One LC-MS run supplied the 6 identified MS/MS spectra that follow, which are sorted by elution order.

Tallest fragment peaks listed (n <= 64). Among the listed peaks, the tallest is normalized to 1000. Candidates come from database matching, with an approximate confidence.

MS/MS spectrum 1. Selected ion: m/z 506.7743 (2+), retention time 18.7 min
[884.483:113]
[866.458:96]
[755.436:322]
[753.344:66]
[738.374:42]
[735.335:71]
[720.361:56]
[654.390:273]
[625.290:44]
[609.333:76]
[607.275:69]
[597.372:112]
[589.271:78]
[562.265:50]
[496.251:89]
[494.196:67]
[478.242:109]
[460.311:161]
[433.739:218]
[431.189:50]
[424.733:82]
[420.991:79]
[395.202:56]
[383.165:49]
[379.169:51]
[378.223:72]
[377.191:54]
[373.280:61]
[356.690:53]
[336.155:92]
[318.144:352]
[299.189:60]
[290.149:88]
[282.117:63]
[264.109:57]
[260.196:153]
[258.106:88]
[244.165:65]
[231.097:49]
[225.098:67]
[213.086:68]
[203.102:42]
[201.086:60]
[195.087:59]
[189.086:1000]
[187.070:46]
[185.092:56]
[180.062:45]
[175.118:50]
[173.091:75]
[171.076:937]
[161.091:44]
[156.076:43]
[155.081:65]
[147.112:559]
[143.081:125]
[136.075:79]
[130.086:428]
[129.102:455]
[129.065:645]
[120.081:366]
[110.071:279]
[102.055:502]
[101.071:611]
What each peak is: 101.07 -> a2, 102.06 -> immonium E, 110.07 -> immonium H, 129.07 -> b2, 129.10 -> y1-H2O, 130.09 -> y1-NH3, 147.11 -> y1, 173.09 -> int. AE-CO, 195.09 -> int. GH, 201.09 -> int. AE, 203.10 -> int. ET-CO, 213.09 -> int. ET-H2O, 225.10 -> int. HS, 231.10 -> int. ET, 258.11 -> b3, 260.20 -> y2, 264.11 -> int. GHS-H2O, 282.12 -> int. GHS, 299.19 -> y5++, 373.28 -> y3, 378.22 -> y7++, 383.17 -> int. TGHS, 395.20 -> int. GHSL, 433.74 -> y8-H2O++, 460.31 -> y4, 597.37 -> y5, 654.39 -> y6, 735.34 -> b8-H2O, 753.34 -> b8, 755.44 -> y7, 866.46 -> y8-H2O, 884.48 -> y8
Candidates, best first:
* GAETGHSLLK, secure, 99%
Mods: none

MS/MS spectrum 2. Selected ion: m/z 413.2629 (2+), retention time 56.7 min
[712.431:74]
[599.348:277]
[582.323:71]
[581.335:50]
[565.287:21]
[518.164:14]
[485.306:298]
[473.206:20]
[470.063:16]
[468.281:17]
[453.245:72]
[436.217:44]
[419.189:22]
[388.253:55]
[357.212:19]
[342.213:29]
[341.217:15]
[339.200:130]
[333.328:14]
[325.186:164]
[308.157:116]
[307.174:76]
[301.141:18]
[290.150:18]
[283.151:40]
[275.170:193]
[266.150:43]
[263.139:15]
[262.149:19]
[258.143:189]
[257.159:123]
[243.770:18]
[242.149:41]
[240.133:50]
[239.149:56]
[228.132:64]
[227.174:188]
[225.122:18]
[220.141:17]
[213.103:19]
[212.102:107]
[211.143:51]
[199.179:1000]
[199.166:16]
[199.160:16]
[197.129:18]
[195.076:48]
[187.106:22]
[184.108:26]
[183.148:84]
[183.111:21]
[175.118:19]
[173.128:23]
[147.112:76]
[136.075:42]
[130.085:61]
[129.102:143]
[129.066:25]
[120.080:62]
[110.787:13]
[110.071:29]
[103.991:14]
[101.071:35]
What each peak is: 101.07 -> immonium Q, 129.10 -> y1-H2O, 130.09 -> y1-NH3, 147.11 -> y1, 183.15 -> int. PL-CO, 184.11 -> int. NP-CO, 199.18 -> a2, 211.14 -> int. PL, 212.10 -> int. NP, 227.17 -> b2, 228.13 -> int. IN, 242.15 -> int. LQ, 257.16 -> y2-H2O, 258.14 -> y2-NH3, 275.17 -> y2, 325.19 -> int. INP, 339.20 -> int. PLQ, 341.22 -> b3, 388.25 -> y3, 453.25 -> int. NPLQ, 468.28 -> y4-NH3, 485.31 -> y4, 582.32 -> y5-NH3, 599.35 -> y5, 712.43 -> y6
Candidates, best first:
* LINPLQK, probable, 85%
* IINPIQK, outside chance, 10%
The I/L forms fit the peaks equally well.
Mods: none

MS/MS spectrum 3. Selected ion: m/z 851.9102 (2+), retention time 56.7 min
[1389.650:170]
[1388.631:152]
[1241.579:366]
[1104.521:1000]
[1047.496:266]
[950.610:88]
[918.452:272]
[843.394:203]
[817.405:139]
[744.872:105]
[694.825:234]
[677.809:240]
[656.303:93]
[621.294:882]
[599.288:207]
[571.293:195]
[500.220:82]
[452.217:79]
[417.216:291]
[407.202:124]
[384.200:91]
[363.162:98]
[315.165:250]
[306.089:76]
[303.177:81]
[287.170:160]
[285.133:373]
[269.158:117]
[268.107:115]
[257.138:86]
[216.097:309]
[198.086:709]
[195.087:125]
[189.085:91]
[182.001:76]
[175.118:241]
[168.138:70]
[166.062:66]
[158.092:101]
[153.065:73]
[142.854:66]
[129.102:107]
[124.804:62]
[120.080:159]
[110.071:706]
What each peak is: 110.07 -> immonium H, 120.08 -> immonium F, 158.09 -> y1-NH3, 175.12 -> y1, 189.09 -> int. TS, 195.09 -> int. HG, 198.09 -> b3-H2O, 216.10 -> b3, 257.14 -> int. FH-CO, 285.13 -> int. FH, 287.17 -> a4, 303.18 -> y3, 315.17 -> b4, 384.20 -> int. VFH, 417.22 -> y4, 571.29 -> a6, 599.29 -> b6, 621.29 -> y12++, 656.30 -> b7, 694.83 -> y13++, 817.41 -> y8, 843.39 -> precursor-NH3++, 918.45 -> y9, 1047.50 -> y10, 1104.52 -> y11, 1241.58 -> y12, 1388.63 -> y13
Candidates, best first:
* GSAVFHGETSALENAGR, secure, 99%
Mods: none

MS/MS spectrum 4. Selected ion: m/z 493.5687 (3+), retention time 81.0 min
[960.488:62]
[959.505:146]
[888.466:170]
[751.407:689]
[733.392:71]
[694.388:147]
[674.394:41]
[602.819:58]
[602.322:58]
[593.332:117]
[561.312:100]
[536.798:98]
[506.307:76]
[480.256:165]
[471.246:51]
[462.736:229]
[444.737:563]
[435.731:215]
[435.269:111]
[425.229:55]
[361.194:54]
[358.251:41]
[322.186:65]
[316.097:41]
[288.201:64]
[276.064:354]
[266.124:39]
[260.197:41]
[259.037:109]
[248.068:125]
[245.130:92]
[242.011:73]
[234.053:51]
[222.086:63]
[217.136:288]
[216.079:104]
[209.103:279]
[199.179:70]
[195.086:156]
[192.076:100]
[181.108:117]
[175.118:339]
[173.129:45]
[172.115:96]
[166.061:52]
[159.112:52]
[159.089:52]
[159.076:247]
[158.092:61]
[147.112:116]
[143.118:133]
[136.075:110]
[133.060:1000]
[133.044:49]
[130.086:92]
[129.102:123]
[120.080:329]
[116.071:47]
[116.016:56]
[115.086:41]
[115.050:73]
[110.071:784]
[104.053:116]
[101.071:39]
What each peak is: 104.05 -> immonium M, 110.07 -> immonium H, 120.08 -> immonium F, 133.04 -> immonium C(cam), 158.09 -> y1-NH3, 159.08 -> int. GT, 175.12 -> y1, 181.11 -> int. AH-CO, 195.09 -> int. HG, 209.10 -> int. AH, 217.14 -> int. MI-CO, 245.13 -> int. MI, 248.07 -> a2, 266.12 -> int. AHG, 276.06 -> b2, 288.20 -> y2, 322.19 -> int. IAH, 435.27 -> y3, 435.73 -> y8-H2O++, 444.74 -> y8++, 471.25 -> y9-H2O++, 480.26 -> y9++, 506.31 -> y4, 536.80 -> y10++, 593.33 -> y5, 602.32 -> y11++, 602.82 -> y11++ isotope, 694.39 -> y6, 733.39 -> y7-H2O, 751.41 -> y7, 888.47 -> y8, 959.51 -> y9
Candidates, best first:
* DC[+57.0215]MIAHGTSAFLR, secure, 99%
Mods: carbamidomethylation on C2

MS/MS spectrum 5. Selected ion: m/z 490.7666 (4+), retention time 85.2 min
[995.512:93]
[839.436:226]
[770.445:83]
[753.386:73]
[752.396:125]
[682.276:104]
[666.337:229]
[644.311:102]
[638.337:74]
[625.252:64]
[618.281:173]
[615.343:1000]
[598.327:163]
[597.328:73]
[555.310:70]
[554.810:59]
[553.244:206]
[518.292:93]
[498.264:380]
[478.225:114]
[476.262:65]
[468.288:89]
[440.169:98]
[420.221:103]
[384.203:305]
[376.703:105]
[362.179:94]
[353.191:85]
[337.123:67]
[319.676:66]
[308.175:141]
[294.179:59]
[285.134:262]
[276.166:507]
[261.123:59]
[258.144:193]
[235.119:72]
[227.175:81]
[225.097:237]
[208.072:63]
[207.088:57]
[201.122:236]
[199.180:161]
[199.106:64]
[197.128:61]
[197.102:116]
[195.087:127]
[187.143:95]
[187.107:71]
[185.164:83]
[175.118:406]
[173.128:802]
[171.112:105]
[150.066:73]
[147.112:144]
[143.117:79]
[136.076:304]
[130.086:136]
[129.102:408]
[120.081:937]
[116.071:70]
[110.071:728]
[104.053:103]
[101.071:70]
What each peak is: 104.05 -> immonium M, 110.07 -> immonium H, 175.12 -> y1, 258.14 -> int. SLG, 308.18 -> y5++, 376.70 -> y6++, 420.22 -> y7++, 440.17 -> b4, 498.26 -> y9++, 518.29 -> y4, 553.24 -> b5, 554.81 -> y10++, 555.31 -> y10++ isotope, 597.33 -> y5-H2O, 598.33 -> y11++, 615.34 -> y5, 638.34 -> a6, 666.34 -> b6, 752.40 -> y6, 839.44 -> y7, 995.51 -> y9
Candidates, best first:
* MNHGLLVSLGVSHPTLER, secure, 99%
Mods: none

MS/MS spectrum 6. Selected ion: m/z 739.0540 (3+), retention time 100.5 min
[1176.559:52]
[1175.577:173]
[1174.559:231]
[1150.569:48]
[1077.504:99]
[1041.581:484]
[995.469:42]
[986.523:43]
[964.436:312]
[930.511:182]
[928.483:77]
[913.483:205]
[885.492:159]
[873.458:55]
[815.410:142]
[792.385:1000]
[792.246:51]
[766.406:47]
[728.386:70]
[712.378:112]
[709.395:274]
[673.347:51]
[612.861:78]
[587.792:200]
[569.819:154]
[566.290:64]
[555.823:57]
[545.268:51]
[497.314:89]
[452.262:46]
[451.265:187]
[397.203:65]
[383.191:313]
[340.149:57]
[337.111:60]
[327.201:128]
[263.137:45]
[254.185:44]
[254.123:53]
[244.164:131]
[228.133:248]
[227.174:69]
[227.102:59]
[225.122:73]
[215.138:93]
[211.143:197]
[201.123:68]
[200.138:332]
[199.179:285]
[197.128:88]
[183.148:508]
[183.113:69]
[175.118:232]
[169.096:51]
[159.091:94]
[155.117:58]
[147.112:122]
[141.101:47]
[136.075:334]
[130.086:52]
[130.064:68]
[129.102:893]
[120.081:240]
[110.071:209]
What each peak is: 120.08 -> immonium F, 136.08 -> immonium Y, 175.12 -> y1, 183.15 -> int. PL-CO, 199.18 -> a2, 200.14 -> int. IN-CO, 211.14 -> int. PL, 227.10 -> int. PE, 227.17 -> b2, 228.13 -> int. IN, 383.19 -> int. PLGD, 451.27 -> y3, 497.31 -> b4, 545.27 -> int. PDGFK, 566.29 -> y4, 569.82 -> b10++, 587.79 -> y10++, 709.40 -> b6, 712.38 -> b13++, 766.41 -> b7, 792.39 -> y6, 885.49 -> a8, 913.48 -> b8, 964.44 -> y8, 1041.58 -> b9, 1077.50 -> y9, 1174.56 -> y10
Candidates, best first:
* IINRPDGFKPLGDPEDYIR, secure, 99%
Mods: none

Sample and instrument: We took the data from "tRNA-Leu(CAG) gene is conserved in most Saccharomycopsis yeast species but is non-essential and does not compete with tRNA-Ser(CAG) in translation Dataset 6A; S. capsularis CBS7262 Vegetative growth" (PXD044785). In terms of species, the sample is from Saccharomycopsis capsularis. Recorded for this sample: strain: CBS7262; material: cells; time: vegetative growth, 3 days; medium: YPD agar. The peptides come from proteins digested with trypsin. The measurements used Q Exactive as the mass spectrometer and HCD for fragmentation.